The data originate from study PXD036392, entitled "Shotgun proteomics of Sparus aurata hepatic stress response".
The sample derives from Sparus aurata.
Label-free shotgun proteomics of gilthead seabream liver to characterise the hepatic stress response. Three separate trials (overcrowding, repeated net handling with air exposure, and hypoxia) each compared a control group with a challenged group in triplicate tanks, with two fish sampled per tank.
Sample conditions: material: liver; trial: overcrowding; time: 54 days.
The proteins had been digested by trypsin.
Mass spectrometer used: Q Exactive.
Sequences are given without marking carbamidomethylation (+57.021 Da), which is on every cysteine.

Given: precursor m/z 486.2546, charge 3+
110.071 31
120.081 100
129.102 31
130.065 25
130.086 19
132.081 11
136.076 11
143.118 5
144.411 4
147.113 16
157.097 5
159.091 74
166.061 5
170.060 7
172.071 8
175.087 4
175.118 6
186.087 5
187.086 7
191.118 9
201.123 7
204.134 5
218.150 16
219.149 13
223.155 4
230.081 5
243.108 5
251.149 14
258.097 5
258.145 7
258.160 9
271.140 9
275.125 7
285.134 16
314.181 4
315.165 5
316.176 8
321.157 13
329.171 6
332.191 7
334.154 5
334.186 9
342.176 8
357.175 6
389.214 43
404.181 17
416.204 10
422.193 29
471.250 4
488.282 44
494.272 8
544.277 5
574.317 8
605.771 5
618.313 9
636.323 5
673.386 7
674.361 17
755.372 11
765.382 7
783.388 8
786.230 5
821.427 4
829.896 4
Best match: FHHLTFWVGNAK (prob. 99%)
Modified residues: none; Molecular formula: C71H97N19O15; Calculated mass: 1455.7412 Da; Precursor mass error: +0.6 ppm; Share of listed intensity explained: 71%; Bond coverage: 9 of 11; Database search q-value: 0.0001; Precursor neutral mass: 1455.742 Da; Residues whose order the peaks leave open: F1-H2, L4-T5
Assignments: 147.113 y1, 218.150 y2, 332.191 y3, 389.214 y4, 488.282 y5, 674.361 y6, 821.427 y7, 285.134 b2, 422.193 b3, 636.323 b5, 783.388 b6, 129.102 y1-H2O, 130.086 y1-NH3, 201.123 y2-NH3, 314.181 y3-H2O, 315.165 y3-NH3, 329.171 y6-NH3++, 404.181 b3-H2O, 618.313 b5-H2O, 765.382 b6-H2O, 157.097 internal VG, 172.071 internal GN, 186.087 internal NA, 223.155 internal HL-CO, 243.108 internal GNA, 251.149 internal HL, 271.140 internal VGN, 275.125 internal HH, 334.154 internal FW, 342.176 internal VGNA, 110.071 imm. H, 120.081 imm. F, 159.091 imm. W